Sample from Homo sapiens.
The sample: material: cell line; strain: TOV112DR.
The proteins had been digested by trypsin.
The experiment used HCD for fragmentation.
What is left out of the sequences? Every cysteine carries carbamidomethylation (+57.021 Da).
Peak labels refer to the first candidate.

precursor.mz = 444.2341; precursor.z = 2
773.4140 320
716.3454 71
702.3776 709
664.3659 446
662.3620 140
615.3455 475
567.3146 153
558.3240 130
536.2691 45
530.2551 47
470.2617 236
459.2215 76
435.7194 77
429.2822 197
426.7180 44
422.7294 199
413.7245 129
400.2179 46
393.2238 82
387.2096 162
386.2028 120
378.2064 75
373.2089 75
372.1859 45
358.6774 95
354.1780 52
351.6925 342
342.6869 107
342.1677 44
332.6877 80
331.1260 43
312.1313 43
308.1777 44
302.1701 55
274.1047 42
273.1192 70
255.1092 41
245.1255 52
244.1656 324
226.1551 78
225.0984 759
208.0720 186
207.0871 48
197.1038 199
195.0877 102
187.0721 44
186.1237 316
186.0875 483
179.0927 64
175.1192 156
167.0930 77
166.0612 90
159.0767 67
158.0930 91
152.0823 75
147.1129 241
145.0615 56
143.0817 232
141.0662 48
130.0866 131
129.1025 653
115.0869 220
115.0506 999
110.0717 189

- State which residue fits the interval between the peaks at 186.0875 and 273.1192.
  gap=87.0317; residue=serine (S); residue mass=87.0320

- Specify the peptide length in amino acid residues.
  Residues: 9.

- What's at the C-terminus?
  Lysine, i.e. K.

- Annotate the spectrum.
  b1 = 115.05, y1-18 = 129.10, y1-17 = 130.09, internal AS-18 = 141.07, internal SG = 145.06, y1 = 147.11, a2 = 158.09, internal AS = 159.08, b2 = 186.09, internal GK = 186.12, internal GE = 187.07, y2-18 = 226.16, y2 = 244.17, a3 = 245.13, b3-18 = 255.11, b3 = 273.12, internal SGE = 274.10, y6^2+ = 308.18, b4-18 = 312.13, internal SGEG = 331.13, y7-18^2+ = 342.69, y7^2+ = 351.69, internal GEGK = 372.19, y8-18^2+ = 378.21, y8^2+ = 387.21, y4 = 429.28, parent-17^2+ = 435.72, y5 = 558.32, y6 = 615.35, y7 = 702.38, y8 = 773.41

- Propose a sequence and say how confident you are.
  [Carbamyl]-AASGEGKPK
Confidence: almost certain, 99%

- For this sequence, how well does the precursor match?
  Taking 444.2327 as the calculated m/z, the error equals +3.2 ppm.

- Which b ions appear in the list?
  b1, b2 and b3.

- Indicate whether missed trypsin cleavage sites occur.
  No site was missed.

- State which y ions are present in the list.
  y1, y2, y4, y5, y6, y7 and y8.